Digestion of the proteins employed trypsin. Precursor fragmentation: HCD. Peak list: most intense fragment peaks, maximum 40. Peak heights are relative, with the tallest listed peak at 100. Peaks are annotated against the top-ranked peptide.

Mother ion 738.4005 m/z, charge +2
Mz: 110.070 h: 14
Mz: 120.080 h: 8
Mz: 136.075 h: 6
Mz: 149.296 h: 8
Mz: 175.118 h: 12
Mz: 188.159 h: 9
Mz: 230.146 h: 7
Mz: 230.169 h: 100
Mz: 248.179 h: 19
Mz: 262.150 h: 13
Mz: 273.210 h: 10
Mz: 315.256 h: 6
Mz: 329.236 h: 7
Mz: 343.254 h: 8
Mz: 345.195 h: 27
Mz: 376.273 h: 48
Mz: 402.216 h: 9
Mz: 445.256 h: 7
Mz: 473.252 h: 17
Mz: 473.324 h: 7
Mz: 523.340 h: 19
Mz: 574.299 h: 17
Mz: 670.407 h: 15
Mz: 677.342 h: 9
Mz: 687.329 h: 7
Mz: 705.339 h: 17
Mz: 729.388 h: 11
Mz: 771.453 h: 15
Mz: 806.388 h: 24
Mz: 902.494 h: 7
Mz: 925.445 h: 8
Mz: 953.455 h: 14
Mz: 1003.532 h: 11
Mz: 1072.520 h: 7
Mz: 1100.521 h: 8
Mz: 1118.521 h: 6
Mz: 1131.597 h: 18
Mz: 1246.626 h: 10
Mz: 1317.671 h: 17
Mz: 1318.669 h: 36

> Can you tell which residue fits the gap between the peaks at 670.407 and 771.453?
The gap equals 101.046 and corresponds to threonine (T), which has a residue mass of 101.048.

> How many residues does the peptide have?
9 residues in total.

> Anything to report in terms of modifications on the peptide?
Yes, namely a TMT 6/10/11-plex tag on the N-terminus and a TMT 6/10/11-plex tag on K9.

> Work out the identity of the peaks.
230.169 tag ion, 376.273 y1, 345.195 b1, 806.388 b6, 523.340 y2, 1131.597 y8, 473.252 b3, 574.299 b4, 705.339 b5, 771.453 y4, 670.407 y3, 953.455 b7, 729.388 prec-H2O++, 677.342 a5, 402.216 b2, 120.080 Imm-F, 1100.521 b8, 687.329 b5-H2O, 445.256 a3, 1072.520 a8, 902.494 y5

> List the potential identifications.
[TMT6plex]-DGATMTFFK[TMT6plex]
Est. probability: 99%